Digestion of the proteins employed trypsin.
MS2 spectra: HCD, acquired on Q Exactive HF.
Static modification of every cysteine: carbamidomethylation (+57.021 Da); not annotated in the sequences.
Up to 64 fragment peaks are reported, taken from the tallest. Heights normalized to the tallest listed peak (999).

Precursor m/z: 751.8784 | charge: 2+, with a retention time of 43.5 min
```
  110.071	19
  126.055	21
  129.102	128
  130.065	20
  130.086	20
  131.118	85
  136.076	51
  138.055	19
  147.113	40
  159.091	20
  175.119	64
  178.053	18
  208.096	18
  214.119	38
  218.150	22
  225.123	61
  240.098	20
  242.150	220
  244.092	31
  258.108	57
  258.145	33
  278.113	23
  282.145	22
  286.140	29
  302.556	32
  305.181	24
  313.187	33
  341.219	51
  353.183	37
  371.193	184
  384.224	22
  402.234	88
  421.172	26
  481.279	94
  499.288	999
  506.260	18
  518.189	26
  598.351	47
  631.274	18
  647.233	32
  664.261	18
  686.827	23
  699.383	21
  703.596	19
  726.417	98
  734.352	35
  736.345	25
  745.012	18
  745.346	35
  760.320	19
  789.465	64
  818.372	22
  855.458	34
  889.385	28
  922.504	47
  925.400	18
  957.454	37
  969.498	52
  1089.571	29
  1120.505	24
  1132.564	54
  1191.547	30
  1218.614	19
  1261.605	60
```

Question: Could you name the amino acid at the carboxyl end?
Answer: That is lysine (K).

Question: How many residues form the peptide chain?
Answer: It has 14 residues.

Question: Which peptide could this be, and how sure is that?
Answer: IQEYNEGAVPPSAK (0.99)

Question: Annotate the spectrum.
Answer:
ion	m/z
y_1	147.113
y_2	218.150
y_3	305.181
y_4	402.234
y_5	499.288
y_6	598.351
y_8	726.417
y_9	855.458
y_10	969.498
y_11	1132.564
y_12	1261.605
b_2	242.150
b_3	371.193
y_1-H2O	129.102
y_1-NH3	130.086
y_4-H2O	384.224
y_5-H2O	481.279
y_13-NH3++	686.827
b_2-NH3	225.123
b_3-H2O	353.183
b_5-NH3	631.274
b_6-NH3	760.320
internal QE-H2O	240.098
internal NE	244.092
internal QE	258.108
internal YN	278.113
internal PPS	282.145
internal QEY	421.172
imm(Y)	136.076